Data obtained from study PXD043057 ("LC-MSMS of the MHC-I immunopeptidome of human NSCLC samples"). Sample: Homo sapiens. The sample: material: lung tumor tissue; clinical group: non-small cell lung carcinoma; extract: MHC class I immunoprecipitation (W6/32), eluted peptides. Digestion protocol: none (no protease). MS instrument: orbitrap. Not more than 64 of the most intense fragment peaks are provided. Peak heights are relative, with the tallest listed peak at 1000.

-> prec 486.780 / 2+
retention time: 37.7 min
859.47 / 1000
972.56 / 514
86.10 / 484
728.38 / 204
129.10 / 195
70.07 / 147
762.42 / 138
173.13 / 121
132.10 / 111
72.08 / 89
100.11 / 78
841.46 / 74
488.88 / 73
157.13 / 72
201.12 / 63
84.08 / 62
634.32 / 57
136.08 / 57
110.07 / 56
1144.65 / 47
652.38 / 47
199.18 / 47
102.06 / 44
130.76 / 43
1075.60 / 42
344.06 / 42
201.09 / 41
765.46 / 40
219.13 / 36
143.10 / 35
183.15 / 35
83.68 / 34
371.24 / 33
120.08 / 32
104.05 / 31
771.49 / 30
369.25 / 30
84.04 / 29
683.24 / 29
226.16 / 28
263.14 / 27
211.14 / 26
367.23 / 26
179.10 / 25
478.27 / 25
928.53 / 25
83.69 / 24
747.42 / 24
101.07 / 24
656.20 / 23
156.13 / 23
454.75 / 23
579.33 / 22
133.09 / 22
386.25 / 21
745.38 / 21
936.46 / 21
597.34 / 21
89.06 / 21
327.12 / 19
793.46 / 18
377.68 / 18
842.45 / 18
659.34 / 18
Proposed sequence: IPKDKQML 0.95
Formula: C43H77N11O12S; Calculated monoisotopic mass: 971.5474 Da; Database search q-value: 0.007; From protein: E3 ubiquitin-protein ligase HUWE1 (HUWE1, Q7Z6Z7); Location: 249-256; Protein's organism: Homo sapiens; Neutral mass: 971.545 Da
What each peak is:
859.47 y7
972.56 precursor
86.10 Imm-L/I
728.38 internal-PKDKQM
70.07 Imm-P
762.42 y6
132.10 y1
841.46 b7
84.08 Imm-K-17
634.32 y5
183.15 a2
104.05 Imm-M
84.04 Imm-Q-17
226.16 internal-PK
263.14 y2
211.14 b2
478.27 precursor-17^2
101.07 Imm-Q
597.34 internal-PKDKQ
842.45 y7-17